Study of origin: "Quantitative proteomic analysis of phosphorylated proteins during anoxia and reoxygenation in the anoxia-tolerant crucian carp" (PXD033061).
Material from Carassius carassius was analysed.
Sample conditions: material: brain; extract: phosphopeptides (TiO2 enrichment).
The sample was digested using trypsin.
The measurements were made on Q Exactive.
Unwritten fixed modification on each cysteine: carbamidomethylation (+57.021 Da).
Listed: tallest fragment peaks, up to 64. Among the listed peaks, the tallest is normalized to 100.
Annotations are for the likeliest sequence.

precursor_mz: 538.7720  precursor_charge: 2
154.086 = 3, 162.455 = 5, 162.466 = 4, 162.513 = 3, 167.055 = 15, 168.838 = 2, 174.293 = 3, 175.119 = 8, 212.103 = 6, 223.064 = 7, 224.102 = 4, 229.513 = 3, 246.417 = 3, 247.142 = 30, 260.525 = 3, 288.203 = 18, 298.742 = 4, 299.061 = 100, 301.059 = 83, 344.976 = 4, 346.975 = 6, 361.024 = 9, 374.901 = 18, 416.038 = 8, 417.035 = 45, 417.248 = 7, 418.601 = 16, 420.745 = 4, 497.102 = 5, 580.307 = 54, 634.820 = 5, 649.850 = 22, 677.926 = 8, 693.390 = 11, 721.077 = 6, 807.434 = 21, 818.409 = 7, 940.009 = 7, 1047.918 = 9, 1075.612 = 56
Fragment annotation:
  175.119 y1 +R
  288.203 y2 +L
  417.248 y3 +E
  580.307 y4 +Y
  693.390 y5 +I
  807.434 y6 +N
Putative peptide: DGPNIYELR
Posterior probability: 99%
Mods: none; Calculated monoisotopic mass: 1075.5298 Da; Error: -0.3 ppm; Bond coverage: 6 of 8; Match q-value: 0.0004; Order taken from the database: D1-P3